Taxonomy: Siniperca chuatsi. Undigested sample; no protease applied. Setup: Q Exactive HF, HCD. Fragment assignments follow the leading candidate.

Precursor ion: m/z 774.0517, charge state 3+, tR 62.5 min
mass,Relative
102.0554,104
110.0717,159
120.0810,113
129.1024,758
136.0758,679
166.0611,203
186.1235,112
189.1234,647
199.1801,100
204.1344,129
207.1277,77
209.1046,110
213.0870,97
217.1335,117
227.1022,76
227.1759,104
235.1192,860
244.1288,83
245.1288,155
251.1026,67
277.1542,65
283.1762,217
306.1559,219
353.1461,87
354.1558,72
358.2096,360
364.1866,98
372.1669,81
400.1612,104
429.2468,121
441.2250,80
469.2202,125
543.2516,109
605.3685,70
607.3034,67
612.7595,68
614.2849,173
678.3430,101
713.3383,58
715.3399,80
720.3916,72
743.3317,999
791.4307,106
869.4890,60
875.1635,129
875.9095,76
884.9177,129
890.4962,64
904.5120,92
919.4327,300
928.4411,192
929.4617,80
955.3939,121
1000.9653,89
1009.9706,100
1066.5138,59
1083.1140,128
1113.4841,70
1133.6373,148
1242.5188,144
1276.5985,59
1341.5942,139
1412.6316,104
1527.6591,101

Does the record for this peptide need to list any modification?
No, none to report.

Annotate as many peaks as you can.
y2 +LG (189.12); b4 (543.25); b5 +A (614.28); b6 +E (743.33); b6++ (372.17); b10 (1113.48); b11 +E (1242.52); b12 +V (1341.59); b13 +A (1412.63); b14 +D (1527.66); b16++ +KI (884.92); b17++ +S (928.44); b18++ +Y (1009.97); b19++ +L (1066.51); y8-H2O (890.50); b11-H2O++ (612.76); b16-H2O++ (875.91); b17-H2O++ (919.43); b18-H2O++ (1000.97); a6 (715.34); LL-CO internal (199.18); PD internal (213.09); EP internal (227.10); LL internal (227.18); DK internal (244.13); SY internal (251.10); YL internal (277.15); ISY internal (364.19); E immonium (102.06); Y immonium (136.08)

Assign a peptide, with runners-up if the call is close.
- REEQAEPDGTEVADKISYLLG (0.99)

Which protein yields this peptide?
Fast skeletal muscle myosin heavy chain isoform 2 (G0YU49), residues 371 to 391 (shared; other genes: 5).

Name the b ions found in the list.
b4, b5, b6, b10, b11, b12, b13, b14, b16, b17, b18 and b19.